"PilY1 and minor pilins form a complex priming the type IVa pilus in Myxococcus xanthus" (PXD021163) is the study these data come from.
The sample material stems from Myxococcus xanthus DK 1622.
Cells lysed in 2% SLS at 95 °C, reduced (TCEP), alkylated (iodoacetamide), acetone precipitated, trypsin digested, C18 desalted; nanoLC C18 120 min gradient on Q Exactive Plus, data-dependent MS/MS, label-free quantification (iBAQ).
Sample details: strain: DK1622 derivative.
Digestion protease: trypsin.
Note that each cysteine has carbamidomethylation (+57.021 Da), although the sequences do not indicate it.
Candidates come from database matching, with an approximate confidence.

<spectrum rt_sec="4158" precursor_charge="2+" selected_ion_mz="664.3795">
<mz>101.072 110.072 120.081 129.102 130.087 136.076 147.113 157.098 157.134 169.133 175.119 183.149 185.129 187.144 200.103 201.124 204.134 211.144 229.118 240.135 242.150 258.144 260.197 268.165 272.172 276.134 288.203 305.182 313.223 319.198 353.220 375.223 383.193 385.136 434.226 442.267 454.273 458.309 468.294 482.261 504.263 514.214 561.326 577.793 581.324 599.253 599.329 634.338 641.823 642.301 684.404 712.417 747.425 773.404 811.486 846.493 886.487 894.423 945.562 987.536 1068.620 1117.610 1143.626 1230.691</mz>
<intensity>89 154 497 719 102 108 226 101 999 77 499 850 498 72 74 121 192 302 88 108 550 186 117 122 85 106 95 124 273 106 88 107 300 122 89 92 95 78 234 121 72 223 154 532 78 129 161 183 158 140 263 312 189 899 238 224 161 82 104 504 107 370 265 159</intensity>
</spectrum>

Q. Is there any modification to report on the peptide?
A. No modifications to list.

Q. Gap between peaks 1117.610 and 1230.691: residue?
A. Observed 113.081, residue mass 113.084, matched to leucine or isoleucine (L/I).

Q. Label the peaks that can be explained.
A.
y1-H2O: 129.102
y1-NH3: 130.087
y1: 147.113
a2: 183.149
y2-NH3: 201.124
b2: 211.144
b3: 268.165
y3: 319.198
b4: 383.193
y4: 434.226
b5: 482.261
b6: 581.324
y6: 634.338
y7: 747.425
y8: 846.493
y9: 945.562
y11: 1117.610
y12: 1230.691

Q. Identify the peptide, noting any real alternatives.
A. PLGDVVISLDTAK (very high, 99%)

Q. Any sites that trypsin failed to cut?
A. No missed sites.

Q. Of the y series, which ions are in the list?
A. y1, y3, y4, y6, y7, y8, y9, y11 and y12.